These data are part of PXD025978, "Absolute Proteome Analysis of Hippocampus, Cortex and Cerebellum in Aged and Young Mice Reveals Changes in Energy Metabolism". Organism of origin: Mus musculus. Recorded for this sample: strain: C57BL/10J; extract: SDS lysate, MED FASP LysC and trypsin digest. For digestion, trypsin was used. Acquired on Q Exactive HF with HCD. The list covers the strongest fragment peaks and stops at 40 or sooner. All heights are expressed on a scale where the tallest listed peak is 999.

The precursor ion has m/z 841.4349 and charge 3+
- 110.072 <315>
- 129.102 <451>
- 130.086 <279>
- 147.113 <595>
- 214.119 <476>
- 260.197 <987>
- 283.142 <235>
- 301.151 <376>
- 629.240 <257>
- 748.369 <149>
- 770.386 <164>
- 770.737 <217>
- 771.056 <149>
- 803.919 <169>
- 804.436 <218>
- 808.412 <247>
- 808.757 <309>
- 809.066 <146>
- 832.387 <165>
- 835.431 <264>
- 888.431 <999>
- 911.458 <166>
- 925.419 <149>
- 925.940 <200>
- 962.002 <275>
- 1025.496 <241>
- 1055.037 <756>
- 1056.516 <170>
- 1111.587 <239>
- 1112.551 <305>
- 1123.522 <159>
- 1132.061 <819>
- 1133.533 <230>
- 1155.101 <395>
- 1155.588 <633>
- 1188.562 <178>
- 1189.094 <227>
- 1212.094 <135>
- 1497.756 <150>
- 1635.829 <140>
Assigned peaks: 147.113 y1+ +K, 260.197 y2+ +L, 888.431 y8+, 1025.496 y9+ +H, 962.002 y17++, 1055.037 y19++ +GE, 1111.587 y20++ +L, 1155.101 y21++ +S, 1212.094 y22++ +N, 808.412 y22+++, 214.119 b2+ +VN, 301.151 b3+ +S, 1132.061 b21++, 129.102 y1-H2O+, 130.086 y1-NH3+, 283.142 b3-H2O+, 1123.522 b21-NH3++, 835.431 parent-H2O+++, 629.240 internal PESAED, 110.072 Imm-H
Possible identities:
1) VNSLGETAQRLIQSHPESAEDLK (prob. 90%)
Mass error: +2.2 ppm; Matched intensity: 67%; Cleavages seen: 9 of 22; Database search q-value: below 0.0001; Protein's organism: Mus musculus